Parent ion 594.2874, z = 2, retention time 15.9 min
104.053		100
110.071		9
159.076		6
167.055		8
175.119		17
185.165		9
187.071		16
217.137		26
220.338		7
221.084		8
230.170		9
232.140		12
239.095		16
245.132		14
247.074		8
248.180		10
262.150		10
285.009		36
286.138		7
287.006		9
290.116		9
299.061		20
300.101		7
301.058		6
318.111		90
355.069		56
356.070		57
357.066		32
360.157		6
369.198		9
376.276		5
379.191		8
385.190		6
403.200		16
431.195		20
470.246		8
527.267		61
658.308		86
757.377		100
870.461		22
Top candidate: ADMIVMGTHGR
Est. probability: 0.99
Mass error: +1.3 ppm
Protein match: Universal stress protein (DQK91_14600, A0A6P1ZEU8)
Location: 107-117
Species: Oceanidesulfovibrio marinus
Neutral mass: 1186.560 Da
Assignments: 104.05: immonium M, 110.07: immonium H, 159.08: a(2), 175.12: y(1), 187.07: b(2), 217.14: int. MI-CO, 232.14: y(2), 245.13: int. MI, 247.07: int. DM, 290.12: a(3), 300.10: b(3)-H2O, 318.11: b(3), 360.16: int. DMI, 369.20: y(3), 379.19: y(7)^2+, 403.20: a(4), 431.20: b(4), 470.25: y(4), 527.27: y(5), 658.31: y(6), 757.38: y(7), 870.46: y(8)

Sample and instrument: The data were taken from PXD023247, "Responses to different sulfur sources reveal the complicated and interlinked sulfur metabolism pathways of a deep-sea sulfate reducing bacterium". Taxonomy: Oceanidesulfovibrio marinus. Experimental condition: run type: fraction series; strain: CS1; material: cells. The proteins underwent trypsin digestion. Acquired on Q Exactive Plus with HCD.